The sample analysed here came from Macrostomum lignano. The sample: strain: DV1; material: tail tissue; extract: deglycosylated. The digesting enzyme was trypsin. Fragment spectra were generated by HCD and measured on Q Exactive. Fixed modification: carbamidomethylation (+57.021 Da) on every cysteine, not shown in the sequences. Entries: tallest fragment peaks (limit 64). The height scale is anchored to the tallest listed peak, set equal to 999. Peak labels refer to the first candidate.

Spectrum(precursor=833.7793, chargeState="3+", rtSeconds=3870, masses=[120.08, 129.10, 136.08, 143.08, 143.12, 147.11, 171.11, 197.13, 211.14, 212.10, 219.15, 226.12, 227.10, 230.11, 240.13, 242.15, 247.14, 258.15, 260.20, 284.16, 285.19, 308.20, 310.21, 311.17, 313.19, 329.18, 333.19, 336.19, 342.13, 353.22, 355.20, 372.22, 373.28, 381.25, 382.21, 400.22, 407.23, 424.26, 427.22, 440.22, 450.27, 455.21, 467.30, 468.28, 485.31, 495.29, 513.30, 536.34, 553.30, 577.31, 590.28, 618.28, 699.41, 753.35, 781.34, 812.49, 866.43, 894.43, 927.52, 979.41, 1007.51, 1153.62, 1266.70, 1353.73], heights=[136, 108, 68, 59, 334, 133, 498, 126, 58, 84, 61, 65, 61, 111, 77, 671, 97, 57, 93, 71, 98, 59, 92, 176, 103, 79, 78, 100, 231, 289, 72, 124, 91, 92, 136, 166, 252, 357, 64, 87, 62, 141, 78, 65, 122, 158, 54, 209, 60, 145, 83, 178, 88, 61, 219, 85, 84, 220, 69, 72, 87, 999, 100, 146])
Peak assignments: 147.11 [y1 +K] | 333.19 [y2 +W] | 979.41 [y8] | 129.10 [y1-H2O] | 226.12 [b3-H2O]
Proposed sequence: GSVIQVKPLGILAMIDEGETDWK
Confidence: 0.60
Neutral mass: 2498.316 Da